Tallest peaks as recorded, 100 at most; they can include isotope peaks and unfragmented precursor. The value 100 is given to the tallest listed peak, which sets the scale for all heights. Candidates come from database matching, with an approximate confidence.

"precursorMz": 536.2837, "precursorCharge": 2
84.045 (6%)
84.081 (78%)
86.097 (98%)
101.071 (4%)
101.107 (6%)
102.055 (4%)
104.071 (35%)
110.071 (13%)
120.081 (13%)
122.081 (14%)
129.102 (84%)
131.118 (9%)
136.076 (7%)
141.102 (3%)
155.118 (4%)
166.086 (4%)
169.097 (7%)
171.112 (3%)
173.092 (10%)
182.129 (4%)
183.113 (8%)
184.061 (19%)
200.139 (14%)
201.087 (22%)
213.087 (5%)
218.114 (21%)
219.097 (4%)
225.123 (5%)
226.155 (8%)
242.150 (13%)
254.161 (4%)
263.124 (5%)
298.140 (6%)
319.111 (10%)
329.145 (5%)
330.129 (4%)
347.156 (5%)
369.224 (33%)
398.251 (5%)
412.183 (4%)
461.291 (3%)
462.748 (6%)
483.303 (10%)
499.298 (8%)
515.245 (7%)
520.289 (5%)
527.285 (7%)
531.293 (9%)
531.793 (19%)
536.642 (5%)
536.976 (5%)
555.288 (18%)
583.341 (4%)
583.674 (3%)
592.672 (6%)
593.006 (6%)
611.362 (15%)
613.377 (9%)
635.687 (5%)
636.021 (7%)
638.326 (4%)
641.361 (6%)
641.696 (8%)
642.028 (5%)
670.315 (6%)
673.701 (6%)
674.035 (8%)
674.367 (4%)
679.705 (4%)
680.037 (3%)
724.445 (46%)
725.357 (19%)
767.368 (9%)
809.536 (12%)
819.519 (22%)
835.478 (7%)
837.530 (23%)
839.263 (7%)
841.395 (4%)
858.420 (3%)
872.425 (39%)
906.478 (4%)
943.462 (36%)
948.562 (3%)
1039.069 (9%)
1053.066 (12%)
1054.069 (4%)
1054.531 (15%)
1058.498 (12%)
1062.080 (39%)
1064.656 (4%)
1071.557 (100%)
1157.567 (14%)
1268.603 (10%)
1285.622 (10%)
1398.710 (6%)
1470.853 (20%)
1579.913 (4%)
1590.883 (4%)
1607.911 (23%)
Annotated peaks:
166.086  y1
638.326  y5
725.357  y6
872.425  y7
943.462  y8
200.139  b2
906.478  b8
182.129  b2-H2O
183.113  b2-NH3
101.107  a1
1071.557  parent
84.045  imm Q-NH3
84.081  imm K-NH3
101.071  imm Q
120.081  imm F
Top hit: KAFSQRSTF 90%
Modified residues: none; Molecular formula: C48H74N14O14; Theoretical neutral mass: 1070.5509 Da; Share of listed intensity explained: 25%; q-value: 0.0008; Measured neutral mass: 1070.553 Da; Order taken from the database: Q5-T8

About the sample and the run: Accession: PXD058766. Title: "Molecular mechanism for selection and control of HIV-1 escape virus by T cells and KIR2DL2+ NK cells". Species listed for the study: Homo sapiens and Human immunodeficiency virus 1. Experimental condition: strain: CD4.221-C*12:02; material: B lymphoblastoid cells; treatment: HIV-1 NL4-3 PolV472A infection; genotype: virus Pol V472A mutant; time: 3 days post infection; extract: HLA class I peptides (W6/32 immunoprecipitation); fraction: odd fraction pool. There was no protease digestion in this experiment. Mass spectrometer: Q Exactive HF.